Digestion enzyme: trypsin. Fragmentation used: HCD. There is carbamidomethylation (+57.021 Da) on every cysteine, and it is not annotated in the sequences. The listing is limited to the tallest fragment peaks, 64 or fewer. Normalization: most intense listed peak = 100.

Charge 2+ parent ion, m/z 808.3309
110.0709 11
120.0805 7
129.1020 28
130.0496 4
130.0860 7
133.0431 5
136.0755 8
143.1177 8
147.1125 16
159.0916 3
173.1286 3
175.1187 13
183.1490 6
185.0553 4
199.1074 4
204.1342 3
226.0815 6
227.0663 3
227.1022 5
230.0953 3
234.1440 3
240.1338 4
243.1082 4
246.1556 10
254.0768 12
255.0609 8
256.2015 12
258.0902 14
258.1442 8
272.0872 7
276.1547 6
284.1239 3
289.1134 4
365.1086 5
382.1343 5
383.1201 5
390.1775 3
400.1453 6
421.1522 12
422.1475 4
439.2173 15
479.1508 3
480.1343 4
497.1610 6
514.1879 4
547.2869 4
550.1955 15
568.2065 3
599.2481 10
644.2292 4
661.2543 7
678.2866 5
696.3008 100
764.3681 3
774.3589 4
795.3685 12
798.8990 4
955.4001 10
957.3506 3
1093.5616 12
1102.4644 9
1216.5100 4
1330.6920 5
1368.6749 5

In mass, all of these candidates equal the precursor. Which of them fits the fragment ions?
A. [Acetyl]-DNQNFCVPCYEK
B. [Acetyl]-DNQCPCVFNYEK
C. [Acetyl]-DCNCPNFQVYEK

Result: A, [Acetyl]-DNQNFCVPCYEK.

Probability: 0.99
Peak assignments: 696.3008 (y5), 129.1020 (y1-H2O), 147.1125 (y1), 550.1955 (internal-PCYE), 439.2173 (y3), 258.0902 (internal-PC), 254.0768 (b2-H2O), 795.3685 (y6), 421.1522 (internal-PCY), 955.4001 (y7), 599.2481 (y4), 1102.4644 (y8), 136.0755 (imm. Y), 255.0609 (b2-NH3), 258.1442 (y2-H2O), 130.0860 (y1-NH3), 120.0805 (imm. F), 661.2543 (b5), 272.0872 (b2), 400.1453 (b3), 276.1547 (y2), 497.1610 (b4-NH3), 382.1343 (b3-H2O), 133.0431 (imm. C(cam)), 678.2866 (y5-H2O), 383.1201 (b3-NH3), 243.1082 (internal-NQ), 130.0496 (a1), 1216.5100 (y9), 514.1879 (b4), 644.2292 (b5-NH3), 422.1475 (internal-NFC), 230.0953 (internal-PC-CO), 390.1775 (internal-QNF)